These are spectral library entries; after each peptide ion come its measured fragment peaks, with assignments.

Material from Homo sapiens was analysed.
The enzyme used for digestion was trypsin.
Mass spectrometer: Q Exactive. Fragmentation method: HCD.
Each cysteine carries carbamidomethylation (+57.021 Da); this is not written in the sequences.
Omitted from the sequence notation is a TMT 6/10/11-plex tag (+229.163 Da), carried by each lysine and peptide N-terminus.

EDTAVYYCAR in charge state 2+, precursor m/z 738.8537
101.071 6
102.055 5 imm. E
110.072 25
112.087 13 imm. R-NH3
115.087 8
116.071 10
120.081 14
133.043 15 imm. C(cam)
136.076 81 imm. Y
143.082 6
155.081 6
158.092 21 y1-NH3
171.076 11
173.150 10
175.119 74 y1
175.144 12
176.160 9
181.097 9
186.153 8
188.160 12
204.080 5 internal CA-CO
229.129 7 y2-NH3
230.170 100 tag ion
232.075 8 internal CA
246.156 9 y2
246.181 5
248.180 7
287.192 6
292.140 7
299.139 7
303.223 5
320.135 35
324.101 5 internal YC
331.218 23 a1
336.137 5
345.198 5
359.213 19 b1
376.275 20
389.160 10 y3-NH3
402.256 5
405.224 9
406.187 5 y3
433.219 15
446.243 6 a2
474.240 33 b2
530.278 4
569.251 5 y4
575.286 12 b3
618.329 6 a4
646.324 37 b4
659.317 5
717.397 6 a5
732.314 6 y5
745.392 38 b5
787.376 9
819.479 6
831.384 5 y6
902.416 5 y7
908.457 18 b6
934.447 6
1003.466 19 y8
1118.492 7 y9
1319.571 15
1321.577 14
Match confidence: 0.99

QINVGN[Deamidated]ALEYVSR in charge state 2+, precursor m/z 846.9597
102.055 5 imm. E
107.967 39
110.072 29
112.087 5 imm. R-NH3
116.071 5
120.081 12
123.941 6
136.076 37 imm. Y
138.055 3
153.102 3
157.133 4
158.061 3
158.092 10 y1-NH3
159.091 6
171.076 3
173.149 5
175.119 38 y1
175.156 4
176.160 10
186.153 10
188.159 5
196.416 3
225.043 4
230.170 100 tag ion
239.095 9
243.133 4 internal LE
244.092 3 internal GN[Deamidated]A
245.125 5 y2-NH3
247.196 3
248.180 4
262.150 4 y2
287.191 4
293.114 3 internal EY
323.936 3
330.234 31 a1
343.254 3
344.192 3 y3-NH3
349.711 6
358.228 69 b1
361.220 3 y3
376.276 20
443.317 5 a2
447.312 5
471.313 18 b2
524.281 15 y4
544.868 3
561.355 12
585.356 35 b3
612.362 3
656.429 9 a4
684.423 3 b4
759.456 3
837.445 59 y7
840.421 4
856.471 22 b6
927.509 11 b7
952.471 5 y8
1009.494 10 y9
1122.245 3
1169.629 9 b9
1359.059 3
1446.403 3
1536.795 4
1537.786 4
Match confidence: 0.99